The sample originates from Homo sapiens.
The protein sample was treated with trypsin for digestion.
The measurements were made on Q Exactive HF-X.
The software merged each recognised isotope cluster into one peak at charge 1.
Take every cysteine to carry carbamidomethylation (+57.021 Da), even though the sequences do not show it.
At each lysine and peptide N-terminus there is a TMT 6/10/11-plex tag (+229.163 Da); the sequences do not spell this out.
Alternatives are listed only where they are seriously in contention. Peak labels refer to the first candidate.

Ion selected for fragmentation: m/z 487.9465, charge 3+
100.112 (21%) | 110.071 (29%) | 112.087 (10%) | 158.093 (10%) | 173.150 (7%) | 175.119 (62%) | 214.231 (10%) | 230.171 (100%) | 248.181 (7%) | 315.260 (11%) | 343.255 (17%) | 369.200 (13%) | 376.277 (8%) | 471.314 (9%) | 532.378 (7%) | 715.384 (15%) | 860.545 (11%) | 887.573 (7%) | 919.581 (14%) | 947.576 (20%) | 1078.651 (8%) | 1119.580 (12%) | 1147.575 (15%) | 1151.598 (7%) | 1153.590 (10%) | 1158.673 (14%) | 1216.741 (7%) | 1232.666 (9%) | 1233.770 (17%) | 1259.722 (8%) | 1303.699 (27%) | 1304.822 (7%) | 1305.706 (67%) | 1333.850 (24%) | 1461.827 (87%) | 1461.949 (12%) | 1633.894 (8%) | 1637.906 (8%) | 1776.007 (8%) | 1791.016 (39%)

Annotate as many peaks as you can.
y(1) +R at 175.119, y(7) at 1119.580, b(1) +I at 343.255, b(3) +CK at 860.545, b(4) +S at 947.576, b(6) +PN at 1158.673, y(1)-NH3 at 158.093, a(1) at 315.260, a(4) at 919.581, prec at 1461.827, immonium R-NH3 at 112.087, cleaved tag at 230.171

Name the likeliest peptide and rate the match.
ICKSPNER, almost certain

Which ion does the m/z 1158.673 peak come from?
The peak at m/z 1158.673 comes from b(6), that is, the first 6 residues (ICKSPN), charge 1+.

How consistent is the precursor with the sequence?
Compared with the calculated m/z (487.9465), the error amounts to +0.1 ppm.